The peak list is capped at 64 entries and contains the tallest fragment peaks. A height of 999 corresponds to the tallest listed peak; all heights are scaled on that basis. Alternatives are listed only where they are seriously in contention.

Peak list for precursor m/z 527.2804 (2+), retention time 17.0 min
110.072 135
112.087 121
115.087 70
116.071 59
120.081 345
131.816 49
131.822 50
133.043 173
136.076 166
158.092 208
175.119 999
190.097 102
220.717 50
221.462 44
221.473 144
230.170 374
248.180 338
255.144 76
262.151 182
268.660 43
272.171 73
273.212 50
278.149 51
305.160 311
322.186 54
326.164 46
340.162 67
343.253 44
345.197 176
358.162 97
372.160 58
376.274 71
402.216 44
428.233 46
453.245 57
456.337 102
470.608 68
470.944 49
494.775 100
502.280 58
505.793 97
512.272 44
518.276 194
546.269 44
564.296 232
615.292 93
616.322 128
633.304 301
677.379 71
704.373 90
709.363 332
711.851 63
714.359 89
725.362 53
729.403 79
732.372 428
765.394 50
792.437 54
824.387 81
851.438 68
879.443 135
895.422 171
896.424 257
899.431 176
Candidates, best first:
1. (+229.16)-DGGSSVFR - 0.99
PTMs: a TMT 6/10/11-plex tag on the N-terminus | Elemental formula: C42[13C]4H73N12[15N]O15 | Calculated monoisotopic mass: 1052.5454 Da | Error: +0.8 ppm | Bond coverage: 6 of 7 | Protein: Branched-chain-amino-acid aminotransferase (ilvE, A0A6P1ZGY0) | Protein's organism: Oceanidesulfovibrio marinus | Order not fixed by the main ion series: G3-S4
Ions assigned: {"112.087": "immonium R-NH3", "120.081": "immonium F", "158.092": "y1-NH3", "175.119": "y1", "230.170": "intact tag", "305.160": "y2-NH3", "322.186": "y2", "345.197": "b1", "402.216": "b2", "518.276": "precursor-H2O²⁺", "546.269": "b4", "615.292": "b5-H2O", "633.304": "b5", "704.373": "a6", "709.363": "y7", "714.359": "b6-H2O", "732.372": "b6", "879.443": "b7"}

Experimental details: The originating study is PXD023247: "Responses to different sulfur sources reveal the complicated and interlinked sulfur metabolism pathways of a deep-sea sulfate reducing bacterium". Taxon: Oceanidesulfovibrio marinus. Sample details: run type: fraction series; strain: CS1; material: cells. Proteolysis: trypsin. For these measurements the instrument was Q Exactive Plus and fragmentation was done by HCD.